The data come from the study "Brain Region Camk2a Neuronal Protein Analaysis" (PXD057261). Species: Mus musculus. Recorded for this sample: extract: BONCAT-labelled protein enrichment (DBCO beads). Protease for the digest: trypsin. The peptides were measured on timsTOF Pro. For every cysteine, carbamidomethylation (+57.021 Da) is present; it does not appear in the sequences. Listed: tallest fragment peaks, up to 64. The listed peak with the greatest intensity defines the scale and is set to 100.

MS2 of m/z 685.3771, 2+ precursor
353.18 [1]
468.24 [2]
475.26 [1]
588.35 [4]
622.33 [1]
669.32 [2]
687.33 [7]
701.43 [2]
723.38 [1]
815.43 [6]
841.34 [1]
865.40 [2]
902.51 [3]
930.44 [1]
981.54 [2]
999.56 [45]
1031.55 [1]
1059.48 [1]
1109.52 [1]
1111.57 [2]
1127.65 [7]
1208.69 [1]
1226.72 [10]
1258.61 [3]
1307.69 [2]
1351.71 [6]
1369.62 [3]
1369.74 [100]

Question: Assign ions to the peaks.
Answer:
353.18,b3-H2O+
468.24,b4+
475.26,y4+
588.35,y5+
669.32,b6+
701.43,y6+
902.51,y8+
981.54,y9-H2O+
999.56,y9+
1127.65,y10+
1226.72,y11+
1369.74,parent+

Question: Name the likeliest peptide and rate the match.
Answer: (fo)-DVKPSNILVNSR - probable, 85% / other - unlikely, 15%

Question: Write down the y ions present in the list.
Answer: y4, y5, y6, y8, y9, y10 and y11.

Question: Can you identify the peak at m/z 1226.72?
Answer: The peak at m/z 1226.72 is y11+: the last 11 residues (VKPSNILVNSR), charge 1+.